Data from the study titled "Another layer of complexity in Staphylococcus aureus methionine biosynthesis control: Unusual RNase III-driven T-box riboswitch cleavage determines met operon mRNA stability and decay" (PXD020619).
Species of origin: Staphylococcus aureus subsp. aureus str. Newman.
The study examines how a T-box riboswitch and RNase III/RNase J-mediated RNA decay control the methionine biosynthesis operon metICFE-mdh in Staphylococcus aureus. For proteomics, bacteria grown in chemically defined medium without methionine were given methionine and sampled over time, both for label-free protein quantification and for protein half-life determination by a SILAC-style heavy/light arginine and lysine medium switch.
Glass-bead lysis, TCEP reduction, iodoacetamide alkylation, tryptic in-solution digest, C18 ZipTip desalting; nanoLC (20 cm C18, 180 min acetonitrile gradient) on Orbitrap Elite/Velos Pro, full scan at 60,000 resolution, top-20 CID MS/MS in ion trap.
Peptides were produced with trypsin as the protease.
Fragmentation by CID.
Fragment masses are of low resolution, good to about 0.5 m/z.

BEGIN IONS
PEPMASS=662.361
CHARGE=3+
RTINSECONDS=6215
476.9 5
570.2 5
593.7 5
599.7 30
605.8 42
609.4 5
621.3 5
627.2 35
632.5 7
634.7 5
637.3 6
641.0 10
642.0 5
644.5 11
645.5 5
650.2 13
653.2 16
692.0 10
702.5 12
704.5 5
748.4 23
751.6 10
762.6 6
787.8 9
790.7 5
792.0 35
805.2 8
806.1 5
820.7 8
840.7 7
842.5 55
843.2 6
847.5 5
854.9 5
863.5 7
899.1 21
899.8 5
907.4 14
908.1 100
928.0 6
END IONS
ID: AVMTSLNAYFK(+8)PEILNR(+10) [99%]
Matched intensity: 58%; Protein's organism: Staphylococcus aureus
Ion assignments:
908.1	y15²⁺
842.5	y14²⁺
605.8	y15³⁺
792.0	y13²⁺
599.7	y9²⁺
748.4	y12²⁺
899.1	y15-H2O²⁺
692.0	y11²⁺
751.6	y6
787.8	b14²⁺